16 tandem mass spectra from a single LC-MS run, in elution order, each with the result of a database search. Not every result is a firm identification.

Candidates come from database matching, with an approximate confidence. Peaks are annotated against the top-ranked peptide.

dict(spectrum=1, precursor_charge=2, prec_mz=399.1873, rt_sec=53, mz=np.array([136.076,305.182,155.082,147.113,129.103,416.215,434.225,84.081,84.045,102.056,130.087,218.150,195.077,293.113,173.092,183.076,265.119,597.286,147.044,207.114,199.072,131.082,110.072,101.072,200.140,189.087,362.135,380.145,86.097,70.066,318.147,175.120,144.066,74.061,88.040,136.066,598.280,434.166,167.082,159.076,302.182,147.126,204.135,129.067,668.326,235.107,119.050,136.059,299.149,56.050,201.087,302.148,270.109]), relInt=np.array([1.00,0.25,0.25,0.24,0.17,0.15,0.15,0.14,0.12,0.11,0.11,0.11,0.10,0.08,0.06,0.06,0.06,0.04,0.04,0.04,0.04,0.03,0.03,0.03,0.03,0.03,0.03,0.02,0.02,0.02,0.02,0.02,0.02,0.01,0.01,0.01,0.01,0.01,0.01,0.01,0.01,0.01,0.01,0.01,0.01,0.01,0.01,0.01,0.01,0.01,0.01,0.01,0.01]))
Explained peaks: {"147.113": "y1", "218.150": "y2", "305.182": "y3", "434.225": "y4", "597.286": "y5", "299.149": "y5²⁺", "668.326": "y6", "201.087": "b2", "129.103": "y1-H2O", "130.087": "y1-NH3", "200.140": "y2-H2O", "416.215": "y4-H2O", "183.076": "b2-H2O", "102.056": "a1", "173.092": "a2", "131.082": "SA-CO internal", "159.076": "SA internal", "207.114": "AY-CO internal", "235.107": "AY internal", "265.119": "YE-CO internal", "293.113": "YE internal", "362.135": "YES-H2O internal", "380.145": "YES internal", "84.045": "immonium E-H2O", "84.081": "immonium K-NH3", "136.076": "immonium Y"}
Best candidate: EAYESAK
ID confidence: highly likely, 95%
Other possibilities: n/a

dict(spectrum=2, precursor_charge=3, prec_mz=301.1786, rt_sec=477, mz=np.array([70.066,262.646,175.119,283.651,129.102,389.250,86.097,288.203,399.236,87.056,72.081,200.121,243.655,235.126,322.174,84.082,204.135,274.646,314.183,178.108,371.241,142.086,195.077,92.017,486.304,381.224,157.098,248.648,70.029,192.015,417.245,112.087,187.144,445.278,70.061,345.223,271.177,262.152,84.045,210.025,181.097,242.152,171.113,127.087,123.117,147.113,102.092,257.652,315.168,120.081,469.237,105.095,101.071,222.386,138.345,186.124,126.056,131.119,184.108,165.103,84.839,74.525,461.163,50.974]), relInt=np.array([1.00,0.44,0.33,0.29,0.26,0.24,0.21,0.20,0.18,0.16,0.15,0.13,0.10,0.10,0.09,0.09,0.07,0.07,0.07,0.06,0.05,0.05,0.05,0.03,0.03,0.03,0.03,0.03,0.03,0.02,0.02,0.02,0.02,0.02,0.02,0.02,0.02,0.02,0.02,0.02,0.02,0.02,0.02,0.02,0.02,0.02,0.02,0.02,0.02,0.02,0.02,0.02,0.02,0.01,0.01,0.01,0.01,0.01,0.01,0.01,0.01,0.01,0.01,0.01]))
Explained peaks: -
Best candidate: unassigned

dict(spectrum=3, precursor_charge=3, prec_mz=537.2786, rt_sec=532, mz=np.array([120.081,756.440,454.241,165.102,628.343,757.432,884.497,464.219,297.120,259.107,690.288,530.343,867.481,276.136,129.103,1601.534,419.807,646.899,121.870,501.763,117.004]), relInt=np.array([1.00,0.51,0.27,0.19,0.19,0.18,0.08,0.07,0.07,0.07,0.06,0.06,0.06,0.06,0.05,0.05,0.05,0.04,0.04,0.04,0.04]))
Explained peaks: -
Best candidate: no peptide assigned

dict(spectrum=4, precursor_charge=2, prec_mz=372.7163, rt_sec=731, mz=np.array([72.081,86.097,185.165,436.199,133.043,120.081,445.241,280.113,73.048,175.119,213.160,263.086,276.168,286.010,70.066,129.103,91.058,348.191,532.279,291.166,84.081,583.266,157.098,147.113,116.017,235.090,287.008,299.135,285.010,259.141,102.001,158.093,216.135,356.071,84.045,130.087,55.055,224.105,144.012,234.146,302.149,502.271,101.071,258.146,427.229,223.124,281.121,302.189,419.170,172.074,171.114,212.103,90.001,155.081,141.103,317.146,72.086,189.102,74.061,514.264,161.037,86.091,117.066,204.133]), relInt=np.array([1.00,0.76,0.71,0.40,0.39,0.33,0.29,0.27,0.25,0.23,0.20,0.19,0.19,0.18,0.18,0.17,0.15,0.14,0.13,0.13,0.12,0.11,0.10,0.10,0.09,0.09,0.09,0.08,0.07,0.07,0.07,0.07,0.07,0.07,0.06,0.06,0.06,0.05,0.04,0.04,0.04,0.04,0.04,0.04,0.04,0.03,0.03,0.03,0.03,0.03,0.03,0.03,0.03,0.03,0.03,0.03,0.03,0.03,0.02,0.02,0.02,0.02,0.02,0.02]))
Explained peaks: {"147.113": "y1", "234.146": "y2", "291.166": "y3", "348.191": "y4", "445.241": "y5", "223.124": "y5²⁺", "532.279": "y6", "213.160": "b2", "129.103": "y1-H2O", "130.087": "y1-NH3", "216.135": "y2-H2O", "427.229": "y5-H2O", "514.264": "y6-H2O", "185.165": "a2", "155.081": "PG internal", "212.103": "PGG internal", "299.135": "SPGG internal", "70.066": "immonium P", "72.081": "immonium V", "84.081": "immonium K-NH3", "86.097": "immonium L/I"}
Best candidate: VLSPGGSK
ID confidence: highly likely, 95%
Other possibilities: n/a

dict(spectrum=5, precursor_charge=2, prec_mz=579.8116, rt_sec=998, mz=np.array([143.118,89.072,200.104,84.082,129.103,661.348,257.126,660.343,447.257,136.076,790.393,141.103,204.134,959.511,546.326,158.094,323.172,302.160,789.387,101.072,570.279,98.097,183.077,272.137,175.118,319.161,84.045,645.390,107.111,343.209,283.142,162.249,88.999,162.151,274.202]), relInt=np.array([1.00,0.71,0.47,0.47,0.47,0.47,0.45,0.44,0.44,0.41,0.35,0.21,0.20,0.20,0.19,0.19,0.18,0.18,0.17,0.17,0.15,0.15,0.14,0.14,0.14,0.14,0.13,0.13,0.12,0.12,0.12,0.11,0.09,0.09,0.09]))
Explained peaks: -
Best candidate: unassigned

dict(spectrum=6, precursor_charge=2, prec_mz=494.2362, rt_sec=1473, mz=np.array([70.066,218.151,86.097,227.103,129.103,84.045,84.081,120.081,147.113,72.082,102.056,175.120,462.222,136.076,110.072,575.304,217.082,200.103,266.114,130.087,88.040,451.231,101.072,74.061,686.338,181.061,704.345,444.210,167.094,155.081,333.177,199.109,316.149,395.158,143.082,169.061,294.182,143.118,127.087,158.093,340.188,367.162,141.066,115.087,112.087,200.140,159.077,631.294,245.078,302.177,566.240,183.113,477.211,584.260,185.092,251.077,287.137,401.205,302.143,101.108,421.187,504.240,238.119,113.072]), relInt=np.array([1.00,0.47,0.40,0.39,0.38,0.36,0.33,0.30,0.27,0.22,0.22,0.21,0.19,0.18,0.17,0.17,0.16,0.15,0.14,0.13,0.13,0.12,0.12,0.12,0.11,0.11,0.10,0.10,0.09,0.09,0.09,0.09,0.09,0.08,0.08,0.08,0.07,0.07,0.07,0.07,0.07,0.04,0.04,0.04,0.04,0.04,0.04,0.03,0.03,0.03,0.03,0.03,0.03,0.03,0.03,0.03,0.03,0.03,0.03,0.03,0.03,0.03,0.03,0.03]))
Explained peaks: {"147.113": "y1", "218.151": "y2", "333.177": "y3", "462.222": "y4", "575.304": "y5", "704.345": "y6", "401.205": "y7²⁺", "129.103": "y1-H2O", "130.087": "y1-NH3", "200.140": "y2-H2O", "316.149": "y3-NH3", "444.210": "y4-H2O", "686.338": "y6-H2O", "169.061": "b2-H2O", "266.114": "b3-H2O", "395.158": "b4-H2O", "102.056": "a1", "159.077": "a2", "127.087": "GP-CO internal", "155.081": "GP internal", "199.109": "PE-CO internal", "217.082": "ED-CO internal", "227.103": "PE internal", "245.078": "ED internal", "340.188": "PEI internal", "584.260": "PEIED internal", "70.066": "immonium P", "84.045": "immonium E-H2O", "84.081": "immonium K-NH3", "86.097": "immonium L/I", "88.040": "immonium D", "101.108": "immonium K"}
Best candidate: EGPEIEDAK
ID confidence: almost certain, 99%
Other possibilities: n/a

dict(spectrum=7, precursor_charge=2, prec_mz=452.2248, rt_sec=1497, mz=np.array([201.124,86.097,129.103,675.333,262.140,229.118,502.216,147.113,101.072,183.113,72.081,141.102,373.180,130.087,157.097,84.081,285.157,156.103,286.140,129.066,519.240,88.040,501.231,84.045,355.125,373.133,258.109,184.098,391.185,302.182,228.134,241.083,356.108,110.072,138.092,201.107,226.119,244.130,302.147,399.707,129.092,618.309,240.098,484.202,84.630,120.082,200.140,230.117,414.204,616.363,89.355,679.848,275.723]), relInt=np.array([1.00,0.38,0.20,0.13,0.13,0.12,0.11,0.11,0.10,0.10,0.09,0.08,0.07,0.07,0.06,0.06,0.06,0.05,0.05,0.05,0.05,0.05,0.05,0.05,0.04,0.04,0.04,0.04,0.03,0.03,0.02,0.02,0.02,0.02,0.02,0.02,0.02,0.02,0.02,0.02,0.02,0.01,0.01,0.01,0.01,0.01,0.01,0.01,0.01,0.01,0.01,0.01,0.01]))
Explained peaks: {"147.113": "y1", "262.140": "y2", "391.185": "y3", "519.240": "y4", "618.309": "y5", "675.333": "y6", "229.118": "b2", "286.140": "b3", "129.103": "y1-H2O", "130.087": "y1-NH3", "244.130": "y2-H2O", "501.231": "y4-H2O", "502.216": "y4-NH3", "88.040": "a1", "201.124": "a2", "157.097": "GV internal", "200.140": "VQ-CO internal", "228.134": "VQ internal", "240.098": "QE-H2O internal", "258.109": "QE internal", "285.157": "GVQ internal", "72.081": "immonium V", "84.045": "immonium E-H2O", "84.081": "immonium K-NH3", "86.097": "immonium L/I", "101.072": "immonium Q"}
Best candidate: DLGVQEDK
ID confidence: highly likely, 95%
Other possibilities: n/a

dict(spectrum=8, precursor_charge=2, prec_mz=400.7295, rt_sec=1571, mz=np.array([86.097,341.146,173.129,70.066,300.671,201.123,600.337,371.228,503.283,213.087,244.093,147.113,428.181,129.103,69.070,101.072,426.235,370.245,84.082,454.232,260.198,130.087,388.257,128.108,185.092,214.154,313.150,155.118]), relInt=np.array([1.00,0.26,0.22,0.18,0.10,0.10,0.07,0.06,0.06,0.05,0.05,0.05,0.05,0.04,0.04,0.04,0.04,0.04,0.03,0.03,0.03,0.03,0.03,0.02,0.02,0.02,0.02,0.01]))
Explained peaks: {"147.113": "y1", "260.198": "y2", "388.257": "y3", "503.283": "y4", "600.337": "y5", "300.671": "y5²⁺", "201.123": "b2", "129.103": "y1-H2O", "130.087": "y1-NH3", "370.245": "y3-H2O", "371.228": "y3-NH3", "173.129": "a2", "185.092": "SP internal", "213.087": "PD internal", "244.093": "DQ internal", "341.146": "PDQ internal", "428.181": "SPDQ internal", "454.232": "PDQI internal", "70.066": "immonium P", "84.082": "immonium K-NH3", "86.097": "immonium L/I", "101.072": "immonium Q"}
Best candidate: ISPDQIK
ID confidence: highly likely, 85%
Other possibilities: n/a

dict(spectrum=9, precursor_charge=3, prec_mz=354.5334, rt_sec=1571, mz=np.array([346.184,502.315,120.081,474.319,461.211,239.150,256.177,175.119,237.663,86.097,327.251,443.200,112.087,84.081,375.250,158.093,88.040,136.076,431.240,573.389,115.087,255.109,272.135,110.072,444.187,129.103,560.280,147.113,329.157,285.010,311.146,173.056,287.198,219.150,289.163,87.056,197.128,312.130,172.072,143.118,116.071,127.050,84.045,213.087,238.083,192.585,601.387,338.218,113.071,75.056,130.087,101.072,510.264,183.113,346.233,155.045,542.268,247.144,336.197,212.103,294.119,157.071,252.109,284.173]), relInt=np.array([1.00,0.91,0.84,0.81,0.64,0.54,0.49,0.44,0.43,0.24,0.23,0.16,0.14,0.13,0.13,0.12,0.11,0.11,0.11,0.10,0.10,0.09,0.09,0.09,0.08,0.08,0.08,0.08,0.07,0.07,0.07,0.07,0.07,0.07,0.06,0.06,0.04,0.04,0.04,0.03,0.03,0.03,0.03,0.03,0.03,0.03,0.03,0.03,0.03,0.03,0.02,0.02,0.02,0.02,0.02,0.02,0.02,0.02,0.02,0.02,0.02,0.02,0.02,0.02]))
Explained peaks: {"175.119": "y1", "289.163": "y2", "346.184": "y3", "461.211": "y4", "560.280": "y5", "256.177": "b2", "502.315": "b4", "601.387": "b5", "158.093": "y1-NH3", "272.135": "y2-NH3", "329.157": "y3-NH3", "443.200": "y4-H2O", "444.187": "y4-NH3", "542.268": "y5-H2O", "239.150": "b2-NH3", "120.081": "b2-NH3²⁺", "338.218": "b3-NH3", "327.251": "a3", "474.319": "a4", "573.389": "a5", "172.072": "GN internal", "173.056": "DG internal", "219.150": "VF-CO internal", "247.144": "VF internal", "87.056": "immonium N", "88.040": "immonium D", "112.087": "immonium R-NH3"}
Best candidate: VRVFVDGNR
ID confidence: almost certain, 99%
Other possibilities: n/a

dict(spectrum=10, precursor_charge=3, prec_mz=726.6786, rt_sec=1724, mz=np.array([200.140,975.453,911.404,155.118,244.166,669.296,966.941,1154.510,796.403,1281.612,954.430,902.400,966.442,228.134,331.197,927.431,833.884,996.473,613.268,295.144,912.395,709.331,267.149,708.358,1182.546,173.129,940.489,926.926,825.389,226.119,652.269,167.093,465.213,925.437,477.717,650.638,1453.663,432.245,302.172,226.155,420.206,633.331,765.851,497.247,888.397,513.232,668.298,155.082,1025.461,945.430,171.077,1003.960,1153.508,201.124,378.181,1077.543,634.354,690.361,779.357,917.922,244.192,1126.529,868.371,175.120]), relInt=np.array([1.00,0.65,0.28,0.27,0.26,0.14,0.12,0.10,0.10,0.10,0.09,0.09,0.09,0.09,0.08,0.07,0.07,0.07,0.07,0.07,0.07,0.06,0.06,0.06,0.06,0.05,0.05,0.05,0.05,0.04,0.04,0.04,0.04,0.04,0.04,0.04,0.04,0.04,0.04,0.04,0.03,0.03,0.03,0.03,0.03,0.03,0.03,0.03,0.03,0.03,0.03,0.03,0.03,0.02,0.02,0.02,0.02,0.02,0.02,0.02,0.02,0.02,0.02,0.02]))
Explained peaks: -
Best candidate: no confident match

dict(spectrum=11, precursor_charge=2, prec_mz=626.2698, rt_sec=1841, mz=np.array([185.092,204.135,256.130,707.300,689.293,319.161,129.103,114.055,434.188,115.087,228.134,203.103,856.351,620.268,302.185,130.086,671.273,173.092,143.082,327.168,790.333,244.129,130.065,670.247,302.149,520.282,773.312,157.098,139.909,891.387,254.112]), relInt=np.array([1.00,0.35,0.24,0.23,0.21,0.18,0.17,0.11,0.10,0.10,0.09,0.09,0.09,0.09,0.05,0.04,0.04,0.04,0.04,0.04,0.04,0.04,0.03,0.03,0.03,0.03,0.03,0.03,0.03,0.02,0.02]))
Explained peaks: -
Best candidate: unassigned

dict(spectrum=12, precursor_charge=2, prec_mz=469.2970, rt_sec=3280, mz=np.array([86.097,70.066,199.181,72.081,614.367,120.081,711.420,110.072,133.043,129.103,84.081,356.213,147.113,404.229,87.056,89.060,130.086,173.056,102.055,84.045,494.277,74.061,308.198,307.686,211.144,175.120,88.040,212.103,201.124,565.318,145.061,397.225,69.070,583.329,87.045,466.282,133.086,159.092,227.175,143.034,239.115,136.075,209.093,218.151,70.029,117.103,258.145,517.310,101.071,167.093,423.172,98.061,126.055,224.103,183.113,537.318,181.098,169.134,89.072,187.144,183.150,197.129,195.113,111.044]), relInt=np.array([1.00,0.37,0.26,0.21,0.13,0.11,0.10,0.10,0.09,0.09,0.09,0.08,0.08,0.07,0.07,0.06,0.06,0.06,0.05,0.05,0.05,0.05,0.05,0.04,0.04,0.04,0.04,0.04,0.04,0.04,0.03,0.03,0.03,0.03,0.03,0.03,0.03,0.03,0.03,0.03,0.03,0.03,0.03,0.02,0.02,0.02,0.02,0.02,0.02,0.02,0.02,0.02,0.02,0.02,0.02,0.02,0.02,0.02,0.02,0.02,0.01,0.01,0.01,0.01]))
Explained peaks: {"147.113": "y1", "218.151": "y2", "404.229": "y3", "517.310": "y4", "614.367": "y5", "307.686": "y5²⁺", "711.420": "y6", "356.213": "y6²⁺", "227.175": "b2", "129.103": "y1-H2O", "130.086": "y1-NH3", "201.124": "y2-NH3", "199.181": "a2", "183.150": "IP-CO internal", "195.113": "PP internal", "211.144": "IP internal", "308.198": "IPP internal", "397.225": "PLW internal", "494.277": "PPLW internal", "565.318": "PPLWA internal", "70.066": "immonium P", "84.081": "immonium K-NH3", "86.097": "immonium L/I", "159.092": "immonium W"}
Best candidate: IIPPLWAK
ID confidence: highly likely, 90%
Other possibilities: n/a

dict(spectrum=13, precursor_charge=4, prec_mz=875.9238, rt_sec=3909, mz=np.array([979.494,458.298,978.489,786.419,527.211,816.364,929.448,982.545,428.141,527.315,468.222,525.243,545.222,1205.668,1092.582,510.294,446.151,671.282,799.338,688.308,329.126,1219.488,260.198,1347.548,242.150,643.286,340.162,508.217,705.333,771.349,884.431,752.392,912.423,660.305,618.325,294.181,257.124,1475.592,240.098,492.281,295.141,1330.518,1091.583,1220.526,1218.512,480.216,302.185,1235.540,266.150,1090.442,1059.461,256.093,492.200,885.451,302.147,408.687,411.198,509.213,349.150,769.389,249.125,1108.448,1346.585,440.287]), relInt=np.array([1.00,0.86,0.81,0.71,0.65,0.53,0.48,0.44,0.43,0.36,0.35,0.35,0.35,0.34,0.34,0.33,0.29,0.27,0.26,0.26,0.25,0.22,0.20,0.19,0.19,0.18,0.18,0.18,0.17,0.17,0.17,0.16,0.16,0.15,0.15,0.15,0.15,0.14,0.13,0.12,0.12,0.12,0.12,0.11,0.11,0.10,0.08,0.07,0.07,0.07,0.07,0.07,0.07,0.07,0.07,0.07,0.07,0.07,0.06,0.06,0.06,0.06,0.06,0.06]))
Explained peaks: -
Best candidate: unknown

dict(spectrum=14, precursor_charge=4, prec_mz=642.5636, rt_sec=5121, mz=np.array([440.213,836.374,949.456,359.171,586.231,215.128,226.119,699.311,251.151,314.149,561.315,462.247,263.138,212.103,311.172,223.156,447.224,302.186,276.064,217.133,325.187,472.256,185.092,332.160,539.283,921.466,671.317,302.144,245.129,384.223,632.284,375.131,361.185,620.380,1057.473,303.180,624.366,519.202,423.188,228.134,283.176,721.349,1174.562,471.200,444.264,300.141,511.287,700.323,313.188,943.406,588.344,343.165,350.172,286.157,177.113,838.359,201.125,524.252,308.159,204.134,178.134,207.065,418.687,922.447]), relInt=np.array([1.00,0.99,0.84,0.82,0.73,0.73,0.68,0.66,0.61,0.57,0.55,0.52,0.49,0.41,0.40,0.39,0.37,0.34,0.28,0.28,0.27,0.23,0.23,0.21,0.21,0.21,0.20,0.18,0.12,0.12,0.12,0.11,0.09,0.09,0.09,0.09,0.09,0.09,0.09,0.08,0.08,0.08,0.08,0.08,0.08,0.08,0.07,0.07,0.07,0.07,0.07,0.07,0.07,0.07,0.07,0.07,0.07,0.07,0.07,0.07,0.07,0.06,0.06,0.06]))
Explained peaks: -
Best candidate: unassigned

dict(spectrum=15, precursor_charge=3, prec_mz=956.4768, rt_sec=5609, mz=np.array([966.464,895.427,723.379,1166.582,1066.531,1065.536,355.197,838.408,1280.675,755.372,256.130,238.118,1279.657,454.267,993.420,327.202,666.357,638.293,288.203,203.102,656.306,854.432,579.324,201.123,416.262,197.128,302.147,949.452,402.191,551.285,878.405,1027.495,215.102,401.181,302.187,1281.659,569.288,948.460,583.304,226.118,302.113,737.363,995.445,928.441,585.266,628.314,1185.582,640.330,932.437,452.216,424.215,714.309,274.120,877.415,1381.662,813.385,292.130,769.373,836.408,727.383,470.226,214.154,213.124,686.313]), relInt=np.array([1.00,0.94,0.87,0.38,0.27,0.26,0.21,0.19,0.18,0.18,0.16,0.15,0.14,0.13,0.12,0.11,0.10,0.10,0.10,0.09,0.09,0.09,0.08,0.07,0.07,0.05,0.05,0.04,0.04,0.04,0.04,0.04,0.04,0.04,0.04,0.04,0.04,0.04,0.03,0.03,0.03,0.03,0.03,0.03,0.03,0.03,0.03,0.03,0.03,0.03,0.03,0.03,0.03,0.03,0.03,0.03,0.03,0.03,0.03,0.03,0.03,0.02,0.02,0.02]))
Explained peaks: -
Best candidate: none found

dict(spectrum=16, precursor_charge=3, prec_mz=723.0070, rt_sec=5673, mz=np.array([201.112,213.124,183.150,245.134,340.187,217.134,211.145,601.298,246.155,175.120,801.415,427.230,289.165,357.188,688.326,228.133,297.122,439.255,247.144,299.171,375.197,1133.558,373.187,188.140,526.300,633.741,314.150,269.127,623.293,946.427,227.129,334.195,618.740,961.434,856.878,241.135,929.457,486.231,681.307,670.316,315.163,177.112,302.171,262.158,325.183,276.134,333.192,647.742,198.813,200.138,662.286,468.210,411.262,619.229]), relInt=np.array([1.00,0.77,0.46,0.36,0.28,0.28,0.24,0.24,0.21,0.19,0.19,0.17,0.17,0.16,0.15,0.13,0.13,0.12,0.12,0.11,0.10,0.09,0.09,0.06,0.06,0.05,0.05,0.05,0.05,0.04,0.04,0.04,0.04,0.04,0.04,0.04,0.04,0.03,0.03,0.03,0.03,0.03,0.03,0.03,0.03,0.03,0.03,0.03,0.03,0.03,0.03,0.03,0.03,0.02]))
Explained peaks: -
Best candidate: none found

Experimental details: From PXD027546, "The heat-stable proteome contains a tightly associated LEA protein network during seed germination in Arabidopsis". The sample was obtained from Arabidopsis thaliana. Conditions of this sample: strain: Col-0; genotype: wild type; extract: heat-stable protein fraction. The digesting enzyme was trypsin. Data were collected with HCD fragmentation on Q Exactive HF.